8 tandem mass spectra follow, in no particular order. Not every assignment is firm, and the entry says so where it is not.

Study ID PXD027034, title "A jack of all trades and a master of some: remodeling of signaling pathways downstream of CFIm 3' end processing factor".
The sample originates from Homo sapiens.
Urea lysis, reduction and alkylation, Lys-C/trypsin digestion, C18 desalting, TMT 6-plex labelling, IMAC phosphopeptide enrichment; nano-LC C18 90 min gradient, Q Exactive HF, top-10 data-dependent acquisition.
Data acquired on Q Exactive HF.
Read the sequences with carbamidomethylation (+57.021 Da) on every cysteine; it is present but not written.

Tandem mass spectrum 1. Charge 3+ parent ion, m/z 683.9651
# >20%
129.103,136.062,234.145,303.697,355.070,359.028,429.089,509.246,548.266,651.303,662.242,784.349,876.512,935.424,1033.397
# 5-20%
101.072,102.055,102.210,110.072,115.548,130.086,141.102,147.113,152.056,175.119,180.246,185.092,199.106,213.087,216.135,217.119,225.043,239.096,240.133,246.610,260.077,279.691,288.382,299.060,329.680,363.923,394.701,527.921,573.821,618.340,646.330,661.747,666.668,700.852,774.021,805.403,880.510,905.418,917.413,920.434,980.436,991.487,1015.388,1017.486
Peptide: no peptide assigned

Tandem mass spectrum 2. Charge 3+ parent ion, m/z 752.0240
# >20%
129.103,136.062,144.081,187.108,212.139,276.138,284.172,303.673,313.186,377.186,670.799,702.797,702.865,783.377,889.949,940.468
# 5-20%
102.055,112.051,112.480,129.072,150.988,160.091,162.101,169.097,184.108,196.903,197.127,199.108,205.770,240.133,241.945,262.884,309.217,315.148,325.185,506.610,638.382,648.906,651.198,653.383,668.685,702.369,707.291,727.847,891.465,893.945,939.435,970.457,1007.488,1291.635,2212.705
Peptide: not identified

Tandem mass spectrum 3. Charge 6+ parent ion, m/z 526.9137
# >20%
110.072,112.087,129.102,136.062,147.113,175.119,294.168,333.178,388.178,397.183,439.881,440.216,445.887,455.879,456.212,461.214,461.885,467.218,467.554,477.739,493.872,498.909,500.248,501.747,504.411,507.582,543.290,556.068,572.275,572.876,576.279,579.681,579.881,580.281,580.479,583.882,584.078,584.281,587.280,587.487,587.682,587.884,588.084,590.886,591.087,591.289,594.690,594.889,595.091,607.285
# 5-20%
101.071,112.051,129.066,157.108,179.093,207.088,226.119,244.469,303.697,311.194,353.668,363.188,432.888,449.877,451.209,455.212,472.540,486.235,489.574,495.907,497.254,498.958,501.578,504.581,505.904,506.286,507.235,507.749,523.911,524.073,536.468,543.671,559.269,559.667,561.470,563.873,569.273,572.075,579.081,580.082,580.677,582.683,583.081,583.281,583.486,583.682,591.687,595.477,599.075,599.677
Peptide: not identified

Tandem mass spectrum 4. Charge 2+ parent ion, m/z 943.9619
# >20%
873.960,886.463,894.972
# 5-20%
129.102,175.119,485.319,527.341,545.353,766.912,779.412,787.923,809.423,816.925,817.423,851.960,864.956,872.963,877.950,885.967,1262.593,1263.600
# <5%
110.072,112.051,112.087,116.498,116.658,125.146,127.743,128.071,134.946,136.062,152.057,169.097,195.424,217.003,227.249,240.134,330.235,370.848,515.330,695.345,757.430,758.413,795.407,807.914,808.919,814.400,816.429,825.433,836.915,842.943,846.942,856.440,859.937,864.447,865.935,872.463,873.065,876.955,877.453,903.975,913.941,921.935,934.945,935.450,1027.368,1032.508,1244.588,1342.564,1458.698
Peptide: unassigned

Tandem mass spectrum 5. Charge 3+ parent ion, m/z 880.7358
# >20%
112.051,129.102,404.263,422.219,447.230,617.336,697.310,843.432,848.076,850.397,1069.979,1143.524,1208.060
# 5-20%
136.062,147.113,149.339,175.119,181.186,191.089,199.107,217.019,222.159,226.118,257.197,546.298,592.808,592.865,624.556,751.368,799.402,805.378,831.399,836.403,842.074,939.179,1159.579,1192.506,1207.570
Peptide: no reliable match

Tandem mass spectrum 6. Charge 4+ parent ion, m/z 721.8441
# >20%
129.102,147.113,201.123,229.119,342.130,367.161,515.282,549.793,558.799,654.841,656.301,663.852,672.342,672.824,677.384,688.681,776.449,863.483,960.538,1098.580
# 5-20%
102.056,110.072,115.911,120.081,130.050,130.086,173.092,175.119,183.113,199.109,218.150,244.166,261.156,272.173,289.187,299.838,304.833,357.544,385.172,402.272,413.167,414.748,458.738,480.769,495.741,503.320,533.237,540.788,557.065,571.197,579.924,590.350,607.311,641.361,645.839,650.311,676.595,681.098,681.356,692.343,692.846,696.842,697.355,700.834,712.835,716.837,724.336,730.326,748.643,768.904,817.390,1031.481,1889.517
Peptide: no peptide assigned

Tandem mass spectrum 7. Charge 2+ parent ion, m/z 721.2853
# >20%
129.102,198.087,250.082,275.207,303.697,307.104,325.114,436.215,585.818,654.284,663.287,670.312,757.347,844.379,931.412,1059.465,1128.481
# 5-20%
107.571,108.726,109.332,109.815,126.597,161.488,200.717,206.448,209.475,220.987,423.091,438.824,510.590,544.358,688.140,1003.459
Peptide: QS(ph)SGASSSSFSSSR - 50%; or QSS(ph)GASSSSFSSSR - 45%
Peak identities, assuming the first: 198.09 = b2-H3PO4 | 423.09 = b4-NH3 | 436.22 = y4 | 670.31 = y6 | 757.35 = y7 | 844.38 = y8 | 931.41 = y9 | 1059.47 = y11 | 1128.48 = y12-H2O

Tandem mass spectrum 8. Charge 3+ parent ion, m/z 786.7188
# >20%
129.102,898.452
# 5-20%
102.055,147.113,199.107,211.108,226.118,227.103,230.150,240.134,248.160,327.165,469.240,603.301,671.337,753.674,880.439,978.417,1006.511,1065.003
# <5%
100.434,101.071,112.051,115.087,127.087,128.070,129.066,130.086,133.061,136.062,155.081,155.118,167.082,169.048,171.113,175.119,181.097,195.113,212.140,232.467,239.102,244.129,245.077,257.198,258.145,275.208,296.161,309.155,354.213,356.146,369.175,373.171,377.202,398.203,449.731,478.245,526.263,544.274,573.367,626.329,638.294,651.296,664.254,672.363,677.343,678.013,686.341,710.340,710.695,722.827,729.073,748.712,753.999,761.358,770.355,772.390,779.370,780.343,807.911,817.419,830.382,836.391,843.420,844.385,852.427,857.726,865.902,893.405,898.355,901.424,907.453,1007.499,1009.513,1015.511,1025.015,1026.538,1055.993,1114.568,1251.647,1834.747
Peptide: no peptide assigned